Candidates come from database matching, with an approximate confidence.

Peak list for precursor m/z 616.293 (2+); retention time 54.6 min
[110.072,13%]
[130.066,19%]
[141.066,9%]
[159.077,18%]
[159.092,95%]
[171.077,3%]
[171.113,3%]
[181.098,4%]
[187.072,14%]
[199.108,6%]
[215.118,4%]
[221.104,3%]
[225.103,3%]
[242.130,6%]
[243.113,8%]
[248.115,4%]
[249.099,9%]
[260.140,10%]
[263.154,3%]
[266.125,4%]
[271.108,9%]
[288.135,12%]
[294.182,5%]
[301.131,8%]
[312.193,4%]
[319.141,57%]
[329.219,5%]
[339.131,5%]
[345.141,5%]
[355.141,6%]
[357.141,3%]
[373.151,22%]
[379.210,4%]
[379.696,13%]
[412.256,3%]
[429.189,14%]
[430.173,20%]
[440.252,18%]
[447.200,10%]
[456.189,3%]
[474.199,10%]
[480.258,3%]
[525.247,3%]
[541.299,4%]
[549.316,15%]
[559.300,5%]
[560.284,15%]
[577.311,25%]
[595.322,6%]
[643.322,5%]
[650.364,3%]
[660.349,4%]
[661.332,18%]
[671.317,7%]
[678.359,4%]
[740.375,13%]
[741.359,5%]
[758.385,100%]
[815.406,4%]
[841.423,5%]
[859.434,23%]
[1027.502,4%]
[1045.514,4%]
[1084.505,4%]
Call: GEWTPTLQHY
Probability correct: 99%
Lower-ranked matches: none found
Molecular formula: C57H78N14O17
Monoisotopic mass: 1230.5669 Da
Bond coverage: 7 of 9
Protein: G2/mitotic-specific cyclin-B1 (CCNB1, P14635)
Precursor neutral mass: 1230.571 Da
Fragment assignments:
- imm(H), 110.072
- a2, 159.077
- imm(W), 159.092
- int. TP-CO, 171.113
- int. TP-H2O, 181.098
- b2, 187.072
- int. TP, 199.108
- int. WT-CO, 260.140
- int. QH, 266.125
- int. WT, 288.135
- int. PTL-H2O, 294.182
- y2-H2O, 301.131
- int. PTL, 312.193
- y2, 319.141
- b3-H2O, 355.141
- b3, 373.151
- int. LQH, 379.210
- y6++, 379.696
- y3-H2O, 429.189
- y3-NH3, 430.173
- int. PTLQ, 440.252
- y3, 447.200
- b4-H2O, 456.189
- b4, 474.199
- int. TLQH, 480.258
- y4, 560.284
- int. PTLQH, 577.311
- y5-H2O, 643.322
- y5, 661.332
- y6-H2O, 740.375
- y6-NH3, 741.359
- y6, 758.385
- y7-H2O, 841.423
- y7, 859.434
- y8-H2O, 1027.502
- y8, 1045.514

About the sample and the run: Biological source: Homo sapiens. Measurement was carried out with no protease digestion. Data were collected on Orbitrap Fusion.